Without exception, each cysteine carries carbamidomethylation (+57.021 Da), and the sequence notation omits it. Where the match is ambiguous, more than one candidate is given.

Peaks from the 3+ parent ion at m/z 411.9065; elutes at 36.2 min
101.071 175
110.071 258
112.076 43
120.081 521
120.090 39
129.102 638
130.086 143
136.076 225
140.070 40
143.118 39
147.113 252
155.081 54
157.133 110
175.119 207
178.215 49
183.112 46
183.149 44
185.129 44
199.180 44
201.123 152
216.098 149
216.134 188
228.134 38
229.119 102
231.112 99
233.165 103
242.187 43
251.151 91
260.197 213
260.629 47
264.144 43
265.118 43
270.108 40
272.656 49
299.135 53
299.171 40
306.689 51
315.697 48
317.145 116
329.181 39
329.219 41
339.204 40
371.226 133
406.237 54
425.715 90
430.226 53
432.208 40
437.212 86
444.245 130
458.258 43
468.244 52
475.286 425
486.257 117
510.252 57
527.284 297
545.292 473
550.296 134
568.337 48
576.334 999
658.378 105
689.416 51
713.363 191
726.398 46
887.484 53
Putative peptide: SKIDTLTSQLK (confidence 0.99)
Calculated monoisotopic mass: 1232.6976 Da
Cleavages seen: 8 of 10
Neutral mass: 1232.698 Da
Stretches of unproven order: S1-K2, S8-Q9
Assignments: imm Q = 101.071 | y1-H2O+ = 129.102 | y1-NH3+ = 130.086 | y1+ = 147.113 | int ID-CO = 201.123 | int SQ = 216.098 | b2+ = 216.134 | int ID = 229.119 | y2-H2O+ = 242.187 | y2+ = 260.197 | b5-H2O++ = 264.144 | int TSQ-H2O = 299.135 | int TSQ = 317.145 | int SQL = 329.181 | b3+ = 329.219 | y3-NH3+ = 371.226 | int LTSQ = 430.226 | b4+ = 444.245 | y4-NH3+ = 458.258 | y4+ = 475.286 | b5-H2O+ = 527.284 | b5+ = 545.292 | y5+ = 576.334 | b6+ = 658.378 | y6+ = 689.416 | y8-H2O+ = 887.484

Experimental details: Conditions of this sample: run type: standard; material: synthetic tryptic peptide pool. Which instrument and fragmentation? Orbitrap Fusion ETD and HCD. Material: synthetic peptides.